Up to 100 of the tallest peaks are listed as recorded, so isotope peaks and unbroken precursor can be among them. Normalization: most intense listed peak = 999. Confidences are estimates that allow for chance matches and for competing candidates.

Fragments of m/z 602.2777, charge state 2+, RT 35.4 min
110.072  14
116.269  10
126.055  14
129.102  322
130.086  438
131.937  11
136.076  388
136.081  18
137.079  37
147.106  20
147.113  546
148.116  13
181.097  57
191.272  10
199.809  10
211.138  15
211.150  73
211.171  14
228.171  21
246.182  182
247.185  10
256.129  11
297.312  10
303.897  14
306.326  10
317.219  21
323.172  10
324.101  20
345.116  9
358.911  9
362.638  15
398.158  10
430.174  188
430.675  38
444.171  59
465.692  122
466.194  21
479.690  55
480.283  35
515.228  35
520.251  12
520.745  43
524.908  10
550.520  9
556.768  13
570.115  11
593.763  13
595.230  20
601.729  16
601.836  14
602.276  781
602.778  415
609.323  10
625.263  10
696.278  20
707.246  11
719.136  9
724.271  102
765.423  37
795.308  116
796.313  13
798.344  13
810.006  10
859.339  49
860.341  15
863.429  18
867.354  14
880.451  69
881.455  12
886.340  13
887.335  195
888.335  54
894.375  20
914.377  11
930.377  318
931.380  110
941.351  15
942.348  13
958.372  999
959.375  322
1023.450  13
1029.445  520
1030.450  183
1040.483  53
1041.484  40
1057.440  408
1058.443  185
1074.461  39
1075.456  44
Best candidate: YC(cam)DREYAVK
Confidence in the match: 99%
Other possibilities: none
Elemental formula: C52H78N14O17S
Calculated monoisotopic mass: 1202.5390 Da
Intensity explained: 86%
Bond coverage: 8 of 8
From protein: Extracellular matrix protein 1 (ECM1, Q16610)
Observed mass: 1202.541 Da
Fragment assignments: 958.372 [b7] | 602.276 [p²⁺] | 147.113 [y1] | 1029.445 [a8] | 130.086 [y1-NH3] | 602.778 [p²⁺+i] | 1057.440 [b8] | 136.076 [imm. Y] | 129.102 [y1-H2O] | 959.375 [b7+i] | 930.377 [a7] | 887.335 [b6] | 1058.443 [b8+i] | 1030.450 [a8+i] | 246.182 [y2] | 931.380 [a7+i] | 724.271 [b5] | 880.451 [y7] | 444.171 [b6²⁺] | 479.690 [b7²⁺] | 888.335 [b6+i] | 1040.483 [y8] | 859.339 [a6] | 520.745 [y8²⁺] | 1041.484 [y8+i] | 137.079 [imm. Y+i] | 765.423 [y6] | 480.283 [y4] | 317.219 [y3] | 228.171 [y2-H2O] | 595.230 [b4] | 324.101 [b2] | 696.278 [a5] | 863.429 [y7-NH3] | 860.341 [a6+i] | 941.351 [b7-NH3] | 362.638 [b5²⁺] | 1023.450 [y8-NH3] | 593.763 [p-NH3²⁺] | 942.348 [b7-NH3+i] | 148.116 [y1+i] | 881.455 [y7+i] | 520.251 [internal-REYA] | 707.246 [b5-NH3] | 609.323 [y5] | 247.185 [y2+i]

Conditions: Sampled organism(s): Homo sapiens. Sample conditions: material: stimulated saliva; extract: LysC and trypsin digest; method: nano-LC C18 reversed phase, Q Exactive HF, top12 DDA HCD. Proteolytic enzyme: trypsin. The fragments were produced by HCD.